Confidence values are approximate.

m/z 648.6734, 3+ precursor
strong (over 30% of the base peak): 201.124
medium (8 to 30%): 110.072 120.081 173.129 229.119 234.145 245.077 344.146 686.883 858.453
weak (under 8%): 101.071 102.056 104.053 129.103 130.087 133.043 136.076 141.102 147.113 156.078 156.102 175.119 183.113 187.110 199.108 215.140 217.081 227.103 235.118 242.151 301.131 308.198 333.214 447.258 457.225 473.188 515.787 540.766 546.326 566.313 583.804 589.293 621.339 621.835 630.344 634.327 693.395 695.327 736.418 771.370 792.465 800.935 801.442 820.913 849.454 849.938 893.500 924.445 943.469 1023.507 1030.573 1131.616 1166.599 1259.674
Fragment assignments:
- y1 +K, 147.11
- y2 +S, 234.15
- y3 +V, 333.21
- y4 +N, 447.26
- y5 +V, 546.33
- y6 +F, 693.40
- y7 +V, 792.47
- y9 +HT, 1030.57
- y9 2+, 515.79
- y10 +T, 1131.62
- y10 2+, 566.31
- y11 +Q, 1259.67
- y11 2+, 630.34
- y12 2+ +L, 686.88
- y13 2+ +V, 736.42
- y14 2+ +E, 800.94
- y15 2+ +D, 858.45
- b2 +DI, 229.12
- b3 +D, 344.15
- b4 +E, 473.19
- y1-H2O, 129.10
- y1-NH3, 130.09
- y11-H2O 2+, 621.34
- y11-NH3 2+, 621.84
- y15-H2O 2+, 849.45
- y15-NH3 2+, 849.94
- a2, 201.12
- internal VS, 187.11
- internal DE-CO, 217.08
- internal LQ, 242.15
- internal DE, 245.08
- imm. Q, 101.07
- imm. E, 102.06
- imm. H, 110.07
- imm. F, 120.08
- y14 2+ iso1, 801.44
Candidates, best first: {"DIDEVLQTHTVFVNVSK": "confident"}
PTMs: none | Elemental formula: C86H138N22O29 | Calculated monoisotopic mass: 1943.0000 Da | Intensity explained: 75% | Bond coverage: 14 of 16 | From protein: Ribosome maturation protein SBDS (SBDS, Q5ZIY4) | Position in protein: 46-62 | Species: Gallus gallus | Measured neutral mass: 1942.998 Da | Residues the ladder does not order: D1-I2, H9-T10

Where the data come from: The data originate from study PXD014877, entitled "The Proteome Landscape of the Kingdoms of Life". Recorded for this sample: organism: Gallus gallus; fraction: high-pH fraction 7. Digestion of the proteins employed trypsin. Instrument used: Q Exactive. Fragmentation used: HCD.